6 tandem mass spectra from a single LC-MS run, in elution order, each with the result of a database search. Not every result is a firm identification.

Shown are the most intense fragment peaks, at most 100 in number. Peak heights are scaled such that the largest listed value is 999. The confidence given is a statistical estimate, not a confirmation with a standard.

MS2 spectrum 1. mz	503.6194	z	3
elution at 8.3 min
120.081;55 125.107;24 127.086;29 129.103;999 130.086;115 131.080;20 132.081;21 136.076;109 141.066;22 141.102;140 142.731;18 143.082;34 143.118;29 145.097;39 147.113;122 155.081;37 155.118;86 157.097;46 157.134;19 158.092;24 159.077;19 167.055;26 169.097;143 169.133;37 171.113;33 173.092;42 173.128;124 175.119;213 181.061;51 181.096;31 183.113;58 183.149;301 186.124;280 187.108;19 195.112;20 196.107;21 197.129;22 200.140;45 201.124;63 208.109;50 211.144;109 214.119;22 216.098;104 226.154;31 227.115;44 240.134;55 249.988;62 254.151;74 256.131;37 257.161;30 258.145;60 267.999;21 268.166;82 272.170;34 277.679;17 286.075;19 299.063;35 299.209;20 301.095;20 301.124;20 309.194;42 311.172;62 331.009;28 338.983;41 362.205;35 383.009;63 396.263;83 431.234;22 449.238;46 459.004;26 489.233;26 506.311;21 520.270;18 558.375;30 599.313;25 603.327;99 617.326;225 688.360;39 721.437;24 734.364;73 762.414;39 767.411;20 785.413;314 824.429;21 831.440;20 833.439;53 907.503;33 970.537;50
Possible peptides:
  ISQPLGKPAPASSQK - near certain
Explained intensity: 45%
Bond coverage: 9 of 14
Measured neutral mass: 1507.836 Da
Fragment matches:
y1-18: 129.103
y8: 785.413
y6: 617.326
a2: 173.128
y1: 147.113
y1-17: 130.086
internal PLGK: 396.263
internal PLG: 268.166
b2: 201.124
b3-18: 311.172
y2-17: 258.145
b2-18: 183.113
internal APA: 240.134
y10: 970.537
y4: 449.238
y3-17^2+: 173.092
y7: 688.360
internal PAS: 256.131
y3: 362.205
y2-18: 257.161
y6-18: 599.313
y8-18: 767.411
internal LGK: 299.209
y5: 520.270

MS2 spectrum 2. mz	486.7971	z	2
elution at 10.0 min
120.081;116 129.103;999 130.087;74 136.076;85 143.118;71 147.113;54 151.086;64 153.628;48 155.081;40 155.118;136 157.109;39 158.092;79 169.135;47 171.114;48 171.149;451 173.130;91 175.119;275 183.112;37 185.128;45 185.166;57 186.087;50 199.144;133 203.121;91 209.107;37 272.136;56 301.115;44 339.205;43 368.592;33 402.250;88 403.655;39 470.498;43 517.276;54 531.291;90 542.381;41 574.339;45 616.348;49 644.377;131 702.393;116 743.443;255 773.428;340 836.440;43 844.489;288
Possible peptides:
  KTVLELNR - near certain
Explained intensity: 26%
Bond coverage: 6 of 7
Measured neutral mass: 971.580 Da
Fragment matches:
y7: 844.489
y1: 175.119
y6: 743.443
y5: 644.377
y4: 531.291
y3: 402.250
y1-17: 158.092
y2-17: 272.136
y1-18: 157.109

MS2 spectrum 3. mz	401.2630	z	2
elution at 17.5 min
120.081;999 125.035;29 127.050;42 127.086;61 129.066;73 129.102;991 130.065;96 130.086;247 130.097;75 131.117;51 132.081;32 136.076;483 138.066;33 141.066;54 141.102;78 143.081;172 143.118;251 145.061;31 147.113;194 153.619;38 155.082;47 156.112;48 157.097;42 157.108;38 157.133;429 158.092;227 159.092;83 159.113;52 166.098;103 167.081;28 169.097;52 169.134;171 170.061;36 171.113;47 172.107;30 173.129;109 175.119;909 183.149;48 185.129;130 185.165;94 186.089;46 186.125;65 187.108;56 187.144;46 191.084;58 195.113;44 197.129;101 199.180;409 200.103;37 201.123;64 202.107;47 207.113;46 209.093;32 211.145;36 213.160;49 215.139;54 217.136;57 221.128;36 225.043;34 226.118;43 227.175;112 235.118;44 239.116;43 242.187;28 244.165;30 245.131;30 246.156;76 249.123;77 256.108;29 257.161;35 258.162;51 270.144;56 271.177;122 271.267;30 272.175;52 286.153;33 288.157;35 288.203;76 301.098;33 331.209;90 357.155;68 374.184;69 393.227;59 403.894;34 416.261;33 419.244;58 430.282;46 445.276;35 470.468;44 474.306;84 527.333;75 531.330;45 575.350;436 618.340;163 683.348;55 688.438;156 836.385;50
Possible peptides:
  IITVSLR - likely
Measured neutral mass: 800.511 Da
Fragment matches:
y1: 175.119
y5: 575.350
a2: 199.180
y1-17: 158.092
y6: 688.438
y2-17: 271.177
b2: 227.175
y4: 474.306
y2: 288.203
internal TVS-18: 270.144
y1-18: 157.108
internal TVS: 288.157

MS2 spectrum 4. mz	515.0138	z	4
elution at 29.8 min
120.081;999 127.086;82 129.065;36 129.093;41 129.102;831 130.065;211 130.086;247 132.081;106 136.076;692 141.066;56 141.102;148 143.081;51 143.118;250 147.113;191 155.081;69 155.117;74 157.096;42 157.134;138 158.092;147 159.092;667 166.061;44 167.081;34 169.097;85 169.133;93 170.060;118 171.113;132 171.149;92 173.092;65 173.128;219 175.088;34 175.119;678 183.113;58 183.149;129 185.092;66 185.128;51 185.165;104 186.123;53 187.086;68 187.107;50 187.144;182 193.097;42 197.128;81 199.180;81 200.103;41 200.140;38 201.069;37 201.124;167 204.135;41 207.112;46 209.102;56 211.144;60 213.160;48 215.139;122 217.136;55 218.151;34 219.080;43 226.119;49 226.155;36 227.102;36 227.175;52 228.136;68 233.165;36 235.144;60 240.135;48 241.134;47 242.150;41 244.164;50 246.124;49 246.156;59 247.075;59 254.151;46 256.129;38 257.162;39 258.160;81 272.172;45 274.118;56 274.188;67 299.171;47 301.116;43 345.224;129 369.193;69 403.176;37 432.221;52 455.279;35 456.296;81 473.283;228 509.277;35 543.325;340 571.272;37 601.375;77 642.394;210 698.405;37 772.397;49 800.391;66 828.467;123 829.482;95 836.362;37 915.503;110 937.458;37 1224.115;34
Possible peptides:
  RMDHFIHFGMAAGIQAVR - very likely
Explained intensity: 23%
Bond coverage: 7 of 17
Measured neutral mass: 2056.026 Da
Fragment matches:
imm F: 120.081
y1: 175.119
y4: 473.283
y1-17: 158.092
y3: 345.224
y2: 274.188
b6: 800.391
a6: 772.397
internal GIQ: 299.171
internal AGI: 242.150
internal AAG: 200.103
y2-17: 257.162
b3: 403.176
b9^2+: 571.272

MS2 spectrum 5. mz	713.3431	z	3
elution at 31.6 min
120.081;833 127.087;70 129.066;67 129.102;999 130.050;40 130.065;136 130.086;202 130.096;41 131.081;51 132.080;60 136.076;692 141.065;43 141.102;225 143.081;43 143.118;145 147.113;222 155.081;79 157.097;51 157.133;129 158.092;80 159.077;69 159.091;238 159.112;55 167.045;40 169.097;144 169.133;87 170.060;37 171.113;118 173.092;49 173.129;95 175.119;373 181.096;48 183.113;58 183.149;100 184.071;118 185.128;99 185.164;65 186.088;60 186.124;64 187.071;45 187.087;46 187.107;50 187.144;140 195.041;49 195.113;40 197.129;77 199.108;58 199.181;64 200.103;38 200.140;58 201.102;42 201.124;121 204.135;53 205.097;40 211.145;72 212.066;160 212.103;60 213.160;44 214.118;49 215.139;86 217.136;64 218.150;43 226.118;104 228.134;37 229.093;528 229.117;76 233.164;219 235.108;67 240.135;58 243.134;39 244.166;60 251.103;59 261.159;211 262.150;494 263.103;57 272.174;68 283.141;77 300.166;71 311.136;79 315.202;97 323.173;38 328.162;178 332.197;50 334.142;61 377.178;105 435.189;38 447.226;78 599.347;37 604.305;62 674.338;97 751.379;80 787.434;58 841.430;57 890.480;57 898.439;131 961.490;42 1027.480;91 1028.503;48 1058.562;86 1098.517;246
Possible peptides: unknown
Measured neutral mass: 2137.007 Da

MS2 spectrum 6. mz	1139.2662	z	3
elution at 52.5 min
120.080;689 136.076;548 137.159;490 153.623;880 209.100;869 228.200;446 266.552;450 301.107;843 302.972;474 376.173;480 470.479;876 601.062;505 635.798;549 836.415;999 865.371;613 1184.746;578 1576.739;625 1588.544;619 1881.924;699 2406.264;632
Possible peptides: none found
Measured neutral mass: 3414.777 Da

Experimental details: The peptides come from proteins digested with trypsin. MS instrument: Q Exactive | fragmentation: HCD.